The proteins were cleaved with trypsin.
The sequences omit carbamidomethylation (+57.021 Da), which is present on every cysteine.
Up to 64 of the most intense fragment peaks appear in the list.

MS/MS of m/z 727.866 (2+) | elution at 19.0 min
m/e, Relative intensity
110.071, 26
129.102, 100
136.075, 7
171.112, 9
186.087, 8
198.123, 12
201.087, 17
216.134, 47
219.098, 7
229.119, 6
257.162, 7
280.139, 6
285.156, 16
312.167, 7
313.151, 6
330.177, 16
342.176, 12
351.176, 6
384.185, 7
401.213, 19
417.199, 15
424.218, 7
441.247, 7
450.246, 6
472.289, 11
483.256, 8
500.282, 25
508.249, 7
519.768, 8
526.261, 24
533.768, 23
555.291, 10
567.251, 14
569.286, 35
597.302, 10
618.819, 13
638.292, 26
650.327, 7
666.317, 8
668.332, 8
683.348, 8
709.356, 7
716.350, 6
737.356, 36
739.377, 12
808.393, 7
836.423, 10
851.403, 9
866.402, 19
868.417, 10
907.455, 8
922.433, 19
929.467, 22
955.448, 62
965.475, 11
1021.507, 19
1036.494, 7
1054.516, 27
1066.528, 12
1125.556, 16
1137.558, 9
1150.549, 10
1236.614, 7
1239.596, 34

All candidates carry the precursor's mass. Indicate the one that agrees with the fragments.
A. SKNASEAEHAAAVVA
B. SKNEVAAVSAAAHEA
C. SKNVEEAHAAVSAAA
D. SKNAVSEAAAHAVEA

D fits best.

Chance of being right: 0.99
Marked peaks: 955.448 [y10] | 216.134 [b2] | 569.286 [b12++] | 1239.596 [y13] | 1054.516 [y11] | 110.071 [imm(H)] | 500.282 [b5] | 526.261 [y5] | 533.768 [b11++] | 929.467 [b10] | 401.213 [b4] | 201.087 [y2-H2O] | 285.156 [int. NAV] | 330.177 [b3] | 1125.556 [y12] | 618.819 [b13++] | 1066.528 [b11] | 198.123 [b2-H2O] | 739.377 [y8] | 472.289 [a5] | 868.417 [y9] | 597.302 [y6] | 1137.558 [b12] | 171.112 [int. AV] | 186.087 [int. NA] | 683.348 [b14++] | 483.256 [b5-NH3] | 668.332 [y7] | 1036.494 [y11-H2O] | 384.185 [b4-NH3] | 650.327 [y7-H2O] | 508.249 [y5-H2O] | 219.098 [y2] | 312.167 [b3-H2O] | 313.151 [b3-NH3] | 716.350 [b7] | 351.176 [int. AAAH] | 229.119 [int. VE] | 280.139 [int. AAH]